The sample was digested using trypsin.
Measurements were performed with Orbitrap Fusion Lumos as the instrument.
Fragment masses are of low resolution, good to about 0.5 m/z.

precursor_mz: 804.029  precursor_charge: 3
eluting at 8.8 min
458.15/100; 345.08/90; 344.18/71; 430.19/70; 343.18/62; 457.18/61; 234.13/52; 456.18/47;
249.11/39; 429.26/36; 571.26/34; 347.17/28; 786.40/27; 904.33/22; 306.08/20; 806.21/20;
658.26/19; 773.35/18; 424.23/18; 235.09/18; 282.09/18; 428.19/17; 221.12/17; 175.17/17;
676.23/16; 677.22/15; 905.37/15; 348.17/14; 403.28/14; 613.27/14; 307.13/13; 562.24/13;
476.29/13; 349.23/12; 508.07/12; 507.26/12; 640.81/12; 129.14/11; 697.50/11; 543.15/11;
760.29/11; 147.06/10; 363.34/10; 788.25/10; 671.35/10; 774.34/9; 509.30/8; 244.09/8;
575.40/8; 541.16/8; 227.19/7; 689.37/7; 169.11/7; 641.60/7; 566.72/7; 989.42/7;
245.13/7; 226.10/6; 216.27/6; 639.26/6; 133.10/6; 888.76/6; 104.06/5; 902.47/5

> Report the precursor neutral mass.
Subtract 1.00728 from the m/z and multiply the result by 3: 2409.065 Da.

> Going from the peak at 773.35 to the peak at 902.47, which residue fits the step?
A difference of 129.12 is observed; it matches glutamate (E), residue mass 129.04.

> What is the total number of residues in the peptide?
It contains 20 residues.

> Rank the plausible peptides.
[Gln->pyro-Glu]-QHGQQNEVILMC[Carbamidomethyl]SEC[Carbamidomethyl]HITSR 99%

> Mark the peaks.
249.11: b2+, 904.33: b8+, 306.08: b3+, 658.26: b6-H2O+, 773.35: y6+, 282.09: b5++, 221.12: a2+, 175.17: y1+, 676.23: b6+, 905.37: b8+ iso1, 403.28: b7++, 613.27: y5+, 562.24: b5+, 476.29: y4+, 640.81: y10++, 697.50: y11++, 788.25: b7-NH3+, 774.34: y6+ iso1, 244.09: y2-H2O+, 575.40: y9++, 104.06: immonium M, 902.47: y7+

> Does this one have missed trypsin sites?
No missed sites.

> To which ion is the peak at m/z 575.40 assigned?
What appears at m/z 575.40 is y9++, namely the last 9 residues (CSECHITSR), charge 2+.